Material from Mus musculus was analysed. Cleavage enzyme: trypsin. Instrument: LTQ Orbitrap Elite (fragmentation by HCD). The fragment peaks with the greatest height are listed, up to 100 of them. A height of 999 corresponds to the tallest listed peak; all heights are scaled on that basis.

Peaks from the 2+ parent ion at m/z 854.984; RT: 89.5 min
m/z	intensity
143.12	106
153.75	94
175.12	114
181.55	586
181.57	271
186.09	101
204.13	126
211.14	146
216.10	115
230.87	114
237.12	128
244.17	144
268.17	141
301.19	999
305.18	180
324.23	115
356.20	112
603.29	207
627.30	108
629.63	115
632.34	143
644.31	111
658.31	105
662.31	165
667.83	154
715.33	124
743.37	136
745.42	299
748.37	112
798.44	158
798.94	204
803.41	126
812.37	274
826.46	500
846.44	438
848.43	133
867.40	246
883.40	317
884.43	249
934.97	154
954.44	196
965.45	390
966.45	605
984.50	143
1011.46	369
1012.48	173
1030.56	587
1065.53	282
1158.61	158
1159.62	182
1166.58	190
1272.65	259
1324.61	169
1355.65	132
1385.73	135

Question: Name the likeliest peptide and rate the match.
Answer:
1) LPILNQPTSEIVASAR (confident, 99%)

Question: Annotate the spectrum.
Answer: y1 = 175.12, b2 = 211.14, b3 = 324.23, y7 = 745.42, y15(2+) = 798.44, y15(2+) iso1 = 798.94, y10 = 1030.56, y11 = 1158.61, y11 iso1 = 1159.62, y12 = 1272.65, y13 = 1385.73

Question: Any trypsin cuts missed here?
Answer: The peptide contains none.

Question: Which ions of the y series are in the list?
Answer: y1, y7, y10, y11, y12, y13 and y15.

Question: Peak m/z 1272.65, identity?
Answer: m/z 1272.65, ion y12, the last 12 residues (NQPTSEIVASAR), charge 1+.

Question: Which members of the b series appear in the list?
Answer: b2 and b3.